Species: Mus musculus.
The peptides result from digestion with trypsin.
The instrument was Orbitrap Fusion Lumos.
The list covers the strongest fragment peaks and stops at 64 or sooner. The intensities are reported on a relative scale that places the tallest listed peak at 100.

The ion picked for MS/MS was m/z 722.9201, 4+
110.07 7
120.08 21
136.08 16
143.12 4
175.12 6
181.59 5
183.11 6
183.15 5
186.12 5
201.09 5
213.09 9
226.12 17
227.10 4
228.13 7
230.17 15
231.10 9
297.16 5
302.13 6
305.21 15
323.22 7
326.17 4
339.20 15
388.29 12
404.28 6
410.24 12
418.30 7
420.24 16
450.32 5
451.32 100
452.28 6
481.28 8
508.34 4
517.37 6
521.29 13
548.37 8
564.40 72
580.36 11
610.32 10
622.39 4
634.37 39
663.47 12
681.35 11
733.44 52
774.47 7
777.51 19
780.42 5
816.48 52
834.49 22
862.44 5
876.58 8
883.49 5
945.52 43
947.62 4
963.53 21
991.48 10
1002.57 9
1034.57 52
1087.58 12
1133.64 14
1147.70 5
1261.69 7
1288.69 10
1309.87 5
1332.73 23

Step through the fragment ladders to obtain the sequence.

The precursor m/z of 722.9201 at charge 4+ translates to a neutral mass of 2887.651 Da.

y ladder (C-terminus first), start = water + proton (19.018):
y1 451.32: +432.30 = K(+304.21)
y2 564.40: +113.08 = L/I
y3 663.47: +99.07 = V
y4 777.51: +114.04 = N
y5 876.58: +99.07 = V
y6 947.62: +71.04 = A
y8 1147.70: +200.08 = a gap that fits A + E (order open)
Step from the final y ion to the whole peptide (MH+): 1740.96 = an unread stretch

Beginning at a proton (1.007), read the b ions from the N-terminus:
b1 420.24: +419.23 = maybe D, after taking off the terminal +304.21
b2 521.29: +101.05 = T
b3 634.37: +113.08 = L/I
b4 733.44: +99.07 = V
b5 834.49: +101.05 = T
b6 963.53: +129.04 = E
b7 1034.57: +71.04 = A
b8 1133.64: +99.07 = V
b9 1261.69: +128.05 = Q
b10 1332.73: +71.04 = A

Given the precursor mass, the b ion at 1332.73 and the y ion at 1147.70 break bonds that are 409.24 apart: an unread stretch

These steps get as far as <gap 419.23>TLVTEAVQA<gap 409.24><gap 200.08>AVNVLK[TMTpro], leaving the gaps open. Any L could be I.

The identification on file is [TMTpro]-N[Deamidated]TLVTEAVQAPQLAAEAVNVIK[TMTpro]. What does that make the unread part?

[TMTpro]-N[Deamidated] accounts for the 419.23 gap (calc. 419.234).
PQLA accounts for the 409.24 gap (calc. 409.233).
AE accounts for the 200.08 gap (calc. 200.080).
Whole peptide: calculated 2887.652 Da, measured 2887.651.

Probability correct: 99%
Assignments:
- 451.32: y1
- 564.40: y2
- 663.47: y3
- 777.51: y4
- 876.58: y5
- 947.62: y6
- 1147.70: y8
- 420.24: b1
- 521.29: b2
- 634.37: b3
- 733.44: b4
- 834.49: b5
- 963.53: b6
- 1034.57: b7
- 1133.64: b8
- 1261.69: b9
- 1332.73: b10
- 816.48: b5-18
- 945.52: b6-18
- 201.09: int EA
- 213.09: int TE-18
- 226.12: int PQ
- 228.13: int VQ
- 231.10: int TE
- 297.16: int QAP
- 302.13: int TEA
- 339.20: int PQL
- 410.24: int APQL
- 481.28: int PQLAA
- 610.32: int PQLAAE
- 305.21: tag ion